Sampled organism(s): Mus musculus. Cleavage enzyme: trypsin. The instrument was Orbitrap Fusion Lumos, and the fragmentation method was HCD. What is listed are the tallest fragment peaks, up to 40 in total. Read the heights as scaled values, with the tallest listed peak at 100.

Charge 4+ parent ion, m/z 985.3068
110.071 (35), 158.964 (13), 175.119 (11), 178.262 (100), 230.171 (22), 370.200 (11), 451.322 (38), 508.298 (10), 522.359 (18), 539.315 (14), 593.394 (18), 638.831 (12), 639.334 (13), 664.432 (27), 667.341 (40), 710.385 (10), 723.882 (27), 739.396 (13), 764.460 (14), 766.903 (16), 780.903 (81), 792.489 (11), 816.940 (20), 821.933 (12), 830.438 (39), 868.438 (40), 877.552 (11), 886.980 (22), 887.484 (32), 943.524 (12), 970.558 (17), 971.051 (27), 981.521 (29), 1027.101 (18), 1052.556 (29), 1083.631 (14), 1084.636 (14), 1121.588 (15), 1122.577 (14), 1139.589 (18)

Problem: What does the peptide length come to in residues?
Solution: Residues: 28.

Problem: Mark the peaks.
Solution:
| m/z | ion |
|---|---|
| 451.322 | y1 |
| 522.359 | y2 |
| 593.394 | y3 |
| 664.432 | y4 |
| 792.489 | y5 |
| 970.558 | y12++ |
| 1027.101 | y13++ |
| 1083.631 | y14++ |
| 539.315 | b2 |
| 739.396 | b4 |
| 868.438 | b5 |
| 981.521 | b6 |
| 1052.556 | b7 |
| 1139.589 | b8 |
| 638.831 | b9++ |
| 667.341 | b10++ |
| 723.882 | b11++ |
| 780.903 | b12++ |
| 830.438 | b13++ |
| 886.980 | b14++ |
| 943.524 | b15++ |
| 1121.588 | b8-H2O |
| 821.933 | b13-NH3++ |
| 110.071 | immonium H |
| 639.334 | b9++ iso1 |
| 887.484 | b14++ iso1 |
| 971.051 | y12++ iso1 |

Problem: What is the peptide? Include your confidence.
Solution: [TMTpro]-AYAEELASHGLNVILISQEEEK[TMTpro]LQAAAK[TMTpro] (confidence 0.99)